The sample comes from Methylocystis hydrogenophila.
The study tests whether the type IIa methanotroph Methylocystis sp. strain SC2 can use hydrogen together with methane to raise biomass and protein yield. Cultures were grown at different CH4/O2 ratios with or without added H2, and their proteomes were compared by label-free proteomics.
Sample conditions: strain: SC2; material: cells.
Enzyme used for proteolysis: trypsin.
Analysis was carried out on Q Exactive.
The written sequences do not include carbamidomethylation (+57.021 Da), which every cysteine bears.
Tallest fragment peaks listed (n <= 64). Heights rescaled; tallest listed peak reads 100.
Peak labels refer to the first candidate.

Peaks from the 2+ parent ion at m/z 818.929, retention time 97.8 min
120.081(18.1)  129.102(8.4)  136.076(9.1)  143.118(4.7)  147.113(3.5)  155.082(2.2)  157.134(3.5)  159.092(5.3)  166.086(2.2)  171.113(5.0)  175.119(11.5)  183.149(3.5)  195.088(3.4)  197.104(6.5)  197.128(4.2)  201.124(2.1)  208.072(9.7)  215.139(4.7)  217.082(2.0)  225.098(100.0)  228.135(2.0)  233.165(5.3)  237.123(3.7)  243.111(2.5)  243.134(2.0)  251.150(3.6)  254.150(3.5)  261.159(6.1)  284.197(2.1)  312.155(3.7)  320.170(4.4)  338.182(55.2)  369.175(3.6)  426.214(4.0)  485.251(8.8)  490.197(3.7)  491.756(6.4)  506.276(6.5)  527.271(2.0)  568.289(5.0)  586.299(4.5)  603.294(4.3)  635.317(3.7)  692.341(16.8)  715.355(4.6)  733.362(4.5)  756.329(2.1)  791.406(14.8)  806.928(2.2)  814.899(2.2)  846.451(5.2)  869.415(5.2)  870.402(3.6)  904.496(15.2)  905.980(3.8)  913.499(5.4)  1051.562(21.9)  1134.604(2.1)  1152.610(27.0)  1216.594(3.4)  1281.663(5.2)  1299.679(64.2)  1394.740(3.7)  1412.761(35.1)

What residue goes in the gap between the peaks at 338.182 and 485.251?
The gap comes to 147.069. The residue that fits is phenylalanine (F), residue mass 147.068.

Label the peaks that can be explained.
175.119 y1+ +R | 506.276 y4+ +SLM | 635.317 y5+ +E | 692.341 y6+ +G | 791.406 y7+ +V | 904.496 y8+ +L | 1051.562 y9+ +F | 1152.610 y10+ +T | 1299.679 y11+ +F | 1412.761 y12+ +I | 225.098 b2+ +SH | 338.182 b3+ +I | 485.251 b4+ +F | 586.299 b5+ +T | 733.362 b6+ +F | 846.451 b7+ +L | 1134.604 y10-H2O+ | 1281.663 y11-H2O+ | 1394.740 y12-H2O+ | 320.170 b3-H2O+ | 568.289 b5-H2O+ | 715.355 b6-H2O+ | 197.104 a2+ | 201.124 int(SL) | 217.082 int(ES) | 233.165 int(IF-CO) | 251.150 int(HI) | 261.159 int(IF) | 120.081 imm F

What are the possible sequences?
SHIFTFLVGESLMR
Match probability: 99%